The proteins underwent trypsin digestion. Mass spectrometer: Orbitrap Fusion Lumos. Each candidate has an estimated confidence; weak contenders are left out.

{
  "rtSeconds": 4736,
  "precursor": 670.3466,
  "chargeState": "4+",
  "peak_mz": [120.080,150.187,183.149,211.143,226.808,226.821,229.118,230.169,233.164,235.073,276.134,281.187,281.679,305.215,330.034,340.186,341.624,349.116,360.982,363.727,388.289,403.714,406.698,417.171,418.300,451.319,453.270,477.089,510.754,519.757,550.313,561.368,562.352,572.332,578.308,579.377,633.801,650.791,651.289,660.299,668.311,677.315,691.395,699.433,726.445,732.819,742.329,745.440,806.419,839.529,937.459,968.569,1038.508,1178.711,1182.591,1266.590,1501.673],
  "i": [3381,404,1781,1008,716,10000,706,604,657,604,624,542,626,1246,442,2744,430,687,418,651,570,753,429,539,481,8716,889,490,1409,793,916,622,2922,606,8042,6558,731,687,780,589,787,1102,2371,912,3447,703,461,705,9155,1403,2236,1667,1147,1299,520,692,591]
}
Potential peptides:
- [TMTpro]-SGEIDMTNNSM[Oxidation]PIELFQK[TMTpro] | 0.99
Theoretical neutral mass: 2677.3588 Da
Matched intensity: 70%
Backbone bonds with an ion: 12 of 17
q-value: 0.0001
Measured neutral mass: 2677.357 Da
Annotated peaks: 451.319 [y1 +K[TMTpro]], 579.377 [y2 +Q], 726.445 [y3 +F], 363.727 [y3^2], 839.529 [y4 +L], 968.569 [y5 +E], 1178.711 [y7 +PI], 578.308 [b3 +[TMTpro]-SGE], 691.395 [b4 +I], 806.419 [b5 +D], 937.459 [b6 +M], 1038.508 [b7 +T], 1266.590 [b9 +NN], 561.368 [y2-H2O], 562.352 [y2-NH3], 281.679 [y2-NH3^2], 550.313 [a3], 183.149 [int. PI-CO], 211.143 [int. PI], 229.118 [int. ID], 235.073 [int. SM[Oxidation]], 276.134 [int. FQ], 340.186 [int. PIE], 349.116 [int. NSM[Oxidation]], 417.171 [int. TNNS], 453.270 [int. PIEL], 120.080 [imm(F)], 305.215 [tag ion]